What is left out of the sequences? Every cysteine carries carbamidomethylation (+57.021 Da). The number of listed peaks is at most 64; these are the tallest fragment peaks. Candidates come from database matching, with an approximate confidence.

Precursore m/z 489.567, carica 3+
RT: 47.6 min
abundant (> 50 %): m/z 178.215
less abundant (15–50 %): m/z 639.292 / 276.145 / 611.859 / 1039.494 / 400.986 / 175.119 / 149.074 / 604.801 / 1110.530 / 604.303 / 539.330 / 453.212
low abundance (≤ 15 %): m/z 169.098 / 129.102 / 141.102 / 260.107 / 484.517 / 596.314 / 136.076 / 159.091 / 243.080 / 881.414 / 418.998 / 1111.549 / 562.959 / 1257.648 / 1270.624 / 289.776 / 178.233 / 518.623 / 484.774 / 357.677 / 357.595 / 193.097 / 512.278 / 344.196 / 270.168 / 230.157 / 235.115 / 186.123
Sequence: MQPASAK[GG]WYDR 99%
Modified residues: a diglycine remnant of ubiquitin on K7
Formula: C64H95N19O19S
Monoisotopic mass: 1465.6772 Da
Bond coverage: 7 of 10
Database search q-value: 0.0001
Taxon: Homo sapiens
Observed mass: 1465.679 Da
Marked peaks:
mz,ion
136.076,imm. Y
159.091,imm. W
175.119,y1
243.080,b2-NH3
260.107,b2
453.212,y3
604.303,y9++
604.801,y9++ isotope
639.292,y4
881.414,y5
1039.494,y7
1110.530,y8

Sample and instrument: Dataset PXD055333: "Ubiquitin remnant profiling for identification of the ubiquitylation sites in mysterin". Species: Homo sapiens. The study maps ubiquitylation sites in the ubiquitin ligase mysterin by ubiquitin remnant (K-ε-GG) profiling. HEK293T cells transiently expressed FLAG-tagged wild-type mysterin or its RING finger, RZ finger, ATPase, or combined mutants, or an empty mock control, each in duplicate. Conditions of this sample: strain: HEK293T; material: cells; genotype: mysterin RING finger and ATPase mutant (H4014N/K2426A/K2775A) overexpression; extract: K-ε-GG ubiquitin remnant peptide enrichment. Proteolytic enzyme: trypsin. Mass spectrometer: Orbitrap Fusion Lumos. Fragmentation method: HCD.